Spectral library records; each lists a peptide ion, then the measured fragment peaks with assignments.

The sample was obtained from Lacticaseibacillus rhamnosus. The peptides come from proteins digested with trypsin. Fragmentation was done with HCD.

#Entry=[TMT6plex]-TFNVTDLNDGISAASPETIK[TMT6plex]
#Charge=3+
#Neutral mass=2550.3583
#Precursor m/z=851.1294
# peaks
121.804 ... 177 / 122.804 ... 159 / 122.811 ... 203 / 122.820 ... 163 / 150.316 ... 179
150.392 ... 128 / 151.615 ... 122 / 151.628 ... 200 / 190.322 ... 287 / 191.883 ... 179
191.902 ... 348 / 191.930 ... 140 / 228.884 ... 377 / 228.899 ... 234 / 230.078 ... 138
230.170 ... 254 "intact tag" / 235.085 ... 128 / 248.590 ... 127 / 250.611 ... 125 / 250.643 ... 270
250.658 ... 234 / 250.684 ... 165 / 376.276 ... 413 "y(1)" / 408.756 ... 191 "y(5)²⁺" / 487.222 ... 420
489.361 ... 138 "y(2)" / 491.205 ... 144 / 491.287 ... 405 / 507.779 ... 160 / 590.410 ... 270 "y(3)"
592.328 ... 136 "b(3)" / 625.825 ... 135 / 642.030 ... 131 / 691.399 ... 501 "b(4)" / 728.659 ... 127
754.398 ... 139 / 761.236 ... 260 / 761.327 ... 259 / 767.612 ... 672 / 767.825 ... 184
792.445 ... 268 "b(5)" / 816.506 ... 999 "y(5)" / 903.534 ... 388 "y(6)" / 907.473 ... 501 "b(6)" / 974.572 ... 332 "y(7)"
1020.553 ... 275 "b(7)" / 1045.613 ... 139 "y(8)" / 1049.072 ... 145 / 1134.620 ... 129 / 1161.109 ... 170
1161.706 ... 138 / 1306.644 ... 415 "b(10)" / 1325.458 ... 335 / 1353.311 ... 166 / 1373.397 ... 133
1543.750 ... 158 / 1671.657 ... 140 / 1671.946 ... 221 / 1869.742 ... 148 / 1913.268 ... 141
2032.137 ... 159 / 2571.212 ... 240 / 2608.186 ... 161 / 2612.311 ... 179
//
Estimated probability: 99%